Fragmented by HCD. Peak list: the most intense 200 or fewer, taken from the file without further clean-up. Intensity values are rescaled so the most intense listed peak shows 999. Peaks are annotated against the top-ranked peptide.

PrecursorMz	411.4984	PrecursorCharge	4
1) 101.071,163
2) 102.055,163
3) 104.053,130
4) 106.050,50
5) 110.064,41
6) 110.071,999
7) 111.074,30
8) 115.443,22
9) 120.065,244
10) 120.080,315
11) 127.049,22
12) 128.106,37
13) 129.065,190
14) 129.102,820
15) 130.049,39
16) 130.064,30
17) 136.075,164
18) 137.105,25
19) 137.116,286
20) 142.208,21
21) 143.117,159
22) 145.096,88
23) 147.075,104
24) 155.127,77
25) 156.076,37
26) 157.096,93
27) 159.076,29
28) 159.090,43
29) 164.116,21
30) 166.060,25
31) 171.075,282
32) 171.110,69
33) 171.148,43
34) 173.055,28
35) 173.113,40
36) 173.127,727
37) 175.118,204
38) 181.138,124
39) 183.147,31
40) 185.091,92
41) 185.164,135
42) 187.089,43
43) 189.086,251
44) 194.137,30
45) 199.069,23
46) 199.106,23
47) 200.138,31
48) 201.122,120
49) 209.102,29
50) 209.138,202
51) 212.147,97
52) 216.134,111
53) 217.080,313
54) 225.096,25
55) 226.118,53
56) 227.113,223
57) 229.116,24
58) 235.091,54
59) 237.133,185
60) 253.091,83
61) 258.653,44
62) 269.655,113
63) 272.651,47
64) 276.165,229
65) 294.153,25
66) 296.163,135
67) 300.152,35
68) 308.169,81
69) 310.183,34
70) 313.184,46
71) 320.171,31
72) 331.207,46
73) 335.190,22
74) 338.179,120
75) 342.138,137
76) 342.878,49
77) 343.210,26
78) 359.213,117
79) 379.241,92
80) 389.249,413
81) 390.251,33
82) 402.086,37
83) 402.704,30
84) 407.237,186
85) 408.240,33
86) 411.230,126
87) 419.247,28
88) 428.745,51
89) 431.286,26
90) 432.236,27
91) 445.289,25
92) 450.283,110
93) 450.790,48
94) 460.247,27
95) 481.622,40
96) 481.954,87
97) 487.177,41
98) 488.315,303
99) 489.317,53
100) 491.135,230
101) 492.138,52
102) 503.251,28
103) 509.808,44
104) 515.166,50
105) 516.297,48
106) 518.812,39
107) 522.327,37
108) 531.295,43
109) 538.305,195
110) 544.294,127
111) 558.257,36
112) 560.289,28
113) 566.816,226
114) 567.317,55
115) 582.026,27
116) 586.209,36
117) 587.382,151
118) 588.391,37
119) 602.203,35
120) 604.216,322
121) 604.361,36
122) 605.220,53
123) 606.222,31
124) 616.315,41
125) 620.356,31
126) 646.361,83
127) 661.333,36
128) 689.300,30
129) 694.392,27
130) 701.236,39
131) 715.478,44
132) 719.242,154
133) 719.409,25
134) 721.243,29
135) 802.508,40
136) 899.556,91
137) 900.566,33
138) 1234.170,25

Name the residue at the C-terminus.
It is arginine (R).

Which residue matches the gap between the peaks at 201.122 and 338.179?
The distance between the peaks is 137.057, which fits the residue mass of histidine (H), 137.059.

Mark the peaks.
y1 = 175.118 | y2 = 276.165 | y3 = 389.249 | y4 = 488.315 | y5 = 587.382 | y6 = 715.478 | y7 = 802.508 | y8 = 899.556 | y8²⁺ = 450.283 | y9²⁺ = 518.812 | y13³⁺ = 481.622 | b2 = 201.122 | b3 = 338.179 | y9-H2O²⁺ = 509.808 | b3-H2O = 320.171 | a2 = 173.127 | a3 = 310.183 | precursor-NH3⁴⁺ = 407.237 | int. HVG = 294.153 | int. GIH = 308.169 | int. PSK = 313.184 | immonium H = 110.071 | immonium H+i = 111.074 | y3+i = 390.251 | y4+i = 489.317 | y5+i = 588.391 | y8+i = 900.566

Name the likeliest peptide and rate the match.
- TVHVGIHPSKVVITR: very high